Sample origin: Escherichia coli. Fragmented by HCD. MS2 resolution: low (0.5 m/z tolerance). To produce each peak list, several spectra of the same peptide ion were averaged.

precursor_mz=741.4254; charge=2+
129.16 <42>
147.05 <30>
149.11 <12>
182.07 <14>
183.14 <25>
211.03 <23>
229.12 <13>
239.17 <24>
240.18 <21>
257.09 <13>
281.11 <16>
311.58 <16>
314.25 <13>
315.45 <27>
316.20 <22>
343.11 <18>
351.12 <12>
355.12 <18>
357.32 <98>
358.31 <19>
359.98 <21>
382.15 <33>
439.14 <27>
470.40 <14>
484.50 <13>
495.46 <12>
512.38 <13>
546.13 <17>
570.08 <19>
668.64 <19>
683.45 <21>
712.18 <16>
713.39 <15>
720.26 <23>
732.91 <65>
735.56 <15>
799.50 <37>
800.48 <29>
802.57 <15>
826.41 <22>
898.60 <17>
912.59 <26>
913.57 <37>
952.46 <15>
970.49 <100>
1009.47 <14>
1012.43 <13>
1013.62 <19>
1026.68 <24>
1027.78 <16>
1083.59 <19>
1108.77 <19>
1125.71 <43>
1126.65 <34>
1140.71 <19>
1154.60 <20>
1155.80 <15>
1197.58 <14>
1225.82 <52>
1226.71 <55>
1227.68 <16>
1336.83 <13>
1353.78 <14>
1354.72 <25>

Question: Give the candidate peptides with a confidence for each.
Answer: KQAQNISQNLPIK
Confidence in the match: confident

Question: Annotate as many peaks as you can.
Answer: y1-18 = 129.16, y1 = 147.05, b2-18 = 239.17, b2 = 257.09, y3 = 357.32, y3 iso1 = 358.31, y4 = 470.40, b12^2+ or y12-18^2+ = 668.64, b6 = 683.45, prec-18^2+ = 732.91, y7 = 799.50, b8 = 898.60, y8 = 912.59, b9 = 1012.43, y9 = 1026.68, y9 iso1 = 1027.78, b10 = 1125.71, b10 iso1 = 1126.65, y10 = 1154.60, y11 = 1225.82, y12-17 = 1336.83, y12 = 1353.78